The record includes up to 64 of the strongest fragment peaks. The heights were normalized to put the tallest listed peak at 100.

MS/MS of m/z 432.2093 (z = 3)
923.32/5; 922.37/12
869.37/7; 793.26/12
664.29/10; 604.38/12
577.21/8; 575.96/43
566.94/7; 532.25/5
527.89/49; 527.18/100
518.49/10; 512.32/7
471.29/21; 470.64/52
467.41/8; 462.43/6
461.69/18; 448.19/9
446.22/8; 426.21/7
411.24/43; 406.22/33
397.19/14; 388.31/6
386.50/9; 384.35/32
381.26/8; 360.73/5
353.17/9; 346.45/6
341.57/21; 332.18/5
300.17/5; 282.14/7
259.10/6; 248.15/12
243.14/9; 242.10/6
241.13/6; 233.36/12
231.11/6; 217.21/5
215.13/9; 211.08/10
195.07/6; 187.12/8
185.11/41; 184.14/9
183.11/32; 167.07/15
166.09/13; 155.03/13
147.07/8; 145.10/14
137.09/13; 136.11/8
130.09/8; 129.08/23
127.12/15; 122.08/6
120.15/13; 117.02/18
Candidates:
1) SGPLEESER(+10.01)DR(+10.01) (0.99)
Modifications: a heavy SILAC label on R9 and a heavy SILAC label on R11; Theoretical neutral mass: 1293.6064 Da; Mass error: -0.3 ppm; Share of listed intensity explained: 45%; Backbone bonds with an ion: 7 of 10; Species: Homo sapiens; Measured neutral mass: 1293.606 Da; Order not shown by the fragments: E6-R9
Fragment ions: y1 (185.11), y2 (300.17), y6++ (406.22), y7++ (470.64), y8++ (527.18), y9++ (575.96), y9+++ (384.35), y10++ (604.38), b2 (145.10), b3 (242.10), y1-H2O (167.07), y2-H2O (282.14), y3-H2O (448.19), y8-H2O++ (518.49), b2-H2O (127.12), a2 (117.02), y5++ or b7-H2O++ (341.57)

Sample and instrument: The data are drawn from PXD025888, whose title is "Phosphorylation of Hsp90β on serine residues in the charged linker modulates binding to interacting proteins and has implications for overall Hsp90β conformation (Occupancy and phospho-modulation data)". Sampled organism(s): Homo sapiens. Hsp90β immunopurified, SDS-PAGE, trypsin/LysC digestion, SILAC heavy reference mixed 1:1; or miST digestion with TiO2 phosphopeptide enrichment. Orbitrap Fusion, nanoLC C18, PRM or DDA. The data come from Orbitrap Fusion. Expect fragment mass errors of up to 0.5 m/z.